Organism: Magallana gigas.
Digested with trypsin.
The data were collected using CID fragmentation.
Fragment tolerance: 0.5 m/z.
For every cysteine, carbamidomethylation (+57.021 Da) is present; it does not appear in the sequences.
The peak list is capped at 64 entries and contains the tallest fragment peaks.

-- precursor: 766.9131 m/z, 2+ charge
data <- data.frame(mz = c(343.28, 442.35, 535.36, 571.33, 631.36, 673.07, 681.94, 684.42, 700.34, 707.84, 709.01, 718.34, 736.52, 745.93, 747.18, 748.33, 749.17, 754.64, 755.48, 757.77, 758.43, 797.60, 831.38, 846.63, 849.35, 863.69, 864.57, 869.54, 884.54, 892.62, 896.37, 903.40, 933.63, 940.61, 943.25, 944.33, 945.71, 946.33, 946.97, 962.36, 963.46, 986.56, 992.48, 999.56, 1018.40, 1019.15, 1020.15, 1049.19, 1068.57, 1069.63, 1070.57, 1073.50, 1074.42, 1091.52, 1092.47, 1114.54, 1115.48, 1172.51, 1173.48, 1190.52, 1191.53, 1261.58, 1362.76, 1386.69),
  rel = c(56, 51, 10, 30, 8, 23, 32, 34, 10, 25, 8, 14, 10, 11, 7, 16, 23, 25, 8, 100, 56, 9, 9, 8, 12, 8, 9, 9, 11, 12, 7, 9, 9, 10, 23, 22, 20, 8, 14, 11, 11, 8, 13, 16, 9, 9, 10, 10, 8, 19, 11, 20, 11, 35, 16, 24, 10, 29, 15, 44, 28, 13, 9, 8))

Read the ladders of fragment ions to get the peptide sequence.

Given a precursor m/z of 766.9131 and a charge of 2+, the neutral mass equals 1531.812 Da.

The y series goes from the C-terminus, and its starting value is water plus a proton (19.018):
y 343.28: +324.26 = an unresolved gap
y 442.35: +99.07 = V
y 571.33: +128.98 = E
y 684.42: +113.09 = L/I
y 797.60: +113.18 = L/I
y 884.54: +86.94 = S
y 999.56: +115.02 = D
y 1114.54: +114.98 = D
y 1261.58: +147.04 = F
y 1362.76: +101.18 = T
Interval from the last y ion to the full peptide (MH+): 170.06 = possibly A + V, or G + L/I (order not shown)

Take a proton (1.007) as the start and read the b series from the N-terminus:
b 849.35: +848.34 = an unresolved gap
b 962.36: +113.01 = L/I
b 1091.52: +129.16 = E
b 1190.52: +99.00 = V
b 1386.69: +196.17 = possibly P + V (order not shown)
From the end of the b ladder to the whole peptide (MH+, less water): 128.12 = K/Q

Result: <gap 170.06>TFDDSLLEV<gap 196.17>(K/Q), incomplete where a mass is shown. L = Leu or Ile.

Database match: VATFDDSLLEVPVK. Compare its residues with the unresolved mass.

170.06 Da is VA, whose residues add up to 170.106.
196.17 Da is PV, whose residues add up to 196.121.
Calculated mass 1531.813 Da; observed 1531.812 Da.

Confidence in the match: near certain, 99%
What each peak is: 343.28 y3; 442.35 y4; 571.33 y5; 631.36 b6-18 or y11(2+); 681.94 y12(2+); 684.42 y6; 718.34 b7-18; 757.77 prec-18(2+); 797.60 y7; 831.38 b8-18; 849.35 b8; 884.54 y8; 962.36 b9; 999.56 y9; 1073.50 b10-18; 1074.42 b10-18 M+1; 1091.52 b10; 1092.47 b10 M+1; 1114.54 y10; 1115.48 y10 M+1; 1172.51 b11-18; 1173.48 b11-18 M+1; 1190.52 b11; 1191.53 b11 M+1; 1261.58 y11; 1362.76 y12; 1386.69 b13